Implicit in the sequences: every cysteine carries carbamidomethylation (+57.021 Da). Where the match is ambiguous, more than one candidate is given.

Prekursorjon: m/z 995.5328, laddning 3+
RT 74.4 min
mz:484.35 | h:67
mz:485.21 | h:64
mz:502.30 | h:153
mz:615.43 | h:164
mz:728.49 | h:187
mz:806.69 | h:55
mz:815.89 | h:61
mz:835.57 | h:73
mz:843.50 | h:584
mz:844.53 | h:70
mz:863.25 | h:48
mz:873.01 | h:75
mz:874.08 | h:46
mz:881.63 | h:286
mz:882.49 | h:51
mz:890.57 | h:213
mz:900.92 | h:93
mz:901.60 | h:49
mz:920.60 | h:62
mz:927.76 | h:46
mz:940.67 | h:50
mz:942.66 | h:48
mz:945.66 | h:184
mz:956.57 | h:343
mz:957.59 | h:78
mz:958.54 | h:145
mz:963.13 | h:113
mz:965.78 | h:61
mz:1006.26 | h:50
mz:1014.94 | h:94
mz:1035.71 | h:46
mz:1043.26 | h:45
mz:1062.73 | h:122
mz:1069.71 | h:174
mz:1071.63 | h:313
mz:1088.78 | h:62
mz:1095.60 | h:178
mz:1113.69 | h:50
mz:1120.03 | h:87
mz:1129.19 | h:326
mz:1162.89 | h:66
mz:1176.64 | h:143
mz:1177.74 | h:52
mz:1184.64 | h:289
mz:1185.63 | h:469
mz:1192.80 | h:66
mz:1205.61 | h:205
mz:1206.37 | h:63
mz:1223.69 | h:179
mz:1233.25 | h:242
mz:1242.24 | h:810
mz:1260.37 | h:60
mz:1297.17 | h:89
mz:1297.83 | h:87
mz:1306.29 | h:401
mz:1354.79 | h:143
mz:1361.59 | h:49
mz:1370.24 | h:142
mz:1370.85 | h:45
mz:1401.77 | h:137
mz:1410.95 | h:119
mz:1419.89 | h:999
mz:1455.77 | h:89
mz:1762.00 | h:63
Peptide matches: unassigned
Measured neutral mass: 2983.577 Da

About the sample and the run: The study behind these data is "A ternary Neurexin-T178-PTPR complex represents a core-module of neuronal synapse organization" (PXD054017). Species in the dataset: Mus musculus and Rattus norvegicus. Sample details: material: brain membrane fraction; treatment: affinity purification with anti-NRX1-3; method: Orbitrap Elite, CID top10. The digesting enzyme was trypsin. Fragment masses are of low resolution, good to about 0.5 m/z.